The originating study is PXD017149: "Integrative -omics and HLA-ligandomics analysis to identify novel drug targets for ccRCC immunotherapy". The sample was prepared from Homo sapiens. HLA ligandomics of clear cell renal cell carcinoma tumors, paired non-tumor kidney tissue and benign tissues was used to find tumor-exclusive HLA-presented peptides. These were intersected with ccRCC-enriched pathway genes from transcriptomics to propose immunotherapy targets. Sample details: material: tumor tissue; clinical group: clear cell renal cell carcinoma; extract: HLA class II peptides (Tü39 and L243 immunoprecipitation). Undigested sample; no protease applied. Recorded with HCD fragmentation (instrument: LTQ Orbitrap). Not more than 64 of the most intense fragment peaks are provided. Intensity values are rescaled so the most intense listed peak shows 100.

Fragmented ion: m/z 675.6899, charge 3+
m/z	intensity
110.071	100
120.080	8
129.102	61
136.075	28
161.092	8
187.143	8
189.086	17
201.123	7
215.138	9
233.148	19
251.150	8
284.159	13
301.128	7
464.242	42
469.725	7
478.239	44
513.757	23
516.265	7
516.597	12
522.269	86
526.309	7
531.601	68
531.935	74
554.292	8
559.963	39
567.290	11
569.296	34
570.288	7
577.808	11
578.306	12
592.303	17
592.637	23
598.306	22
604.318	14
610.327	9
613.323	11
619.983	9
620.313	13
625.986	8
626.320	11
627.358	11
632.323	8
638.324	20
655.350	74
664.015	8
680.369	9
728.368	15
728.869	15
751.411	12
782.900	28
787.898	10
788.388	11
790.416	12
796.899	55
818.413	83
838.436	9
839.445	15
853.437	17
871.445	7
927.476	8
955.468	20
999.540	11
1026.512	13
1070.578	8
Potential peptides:
1. GGARLAEYHAKATEHLSTL | 0.99
Backbone bonds with an ion: 11 of 18 | Protein: Apolipoprotein A-I (APOA1, P02647) | Position in protein: 209-227 | Organism: Homo sapiens | Order not fixed by the main ion series: G1-A6, T13-E14, T18-L19
Interpreted peaks:
imm. H 110.071
b8 818.413
b7 655.350
b15^2 796.899
b9^2 478.239
b11-17^2 569.296
imm. Y 136.075
b10^2 513.757
b9 955.468
b7-17 638.324
y2 233.148
internal-ST 189.086
b16^2 853.437
b14^2 isotope 728.869
b14^2 728.368
y11^2 604.318
b10 1026.512
a8 790.416
b11^2 isotope 578.306
a7 627.358
b12^2 613.323
y9 999.540
b15-17^2 788.388
b11^2 577.808
b15-18^2 787.898
y2-18 215.138
internal-ST-28 161.092
internal-HL 251.150
y10 1070.578
a9 927.476
internal-LS 201.123
internal-YH 301.128
b9-17^2 469.725
b6 526.309
y8 871.445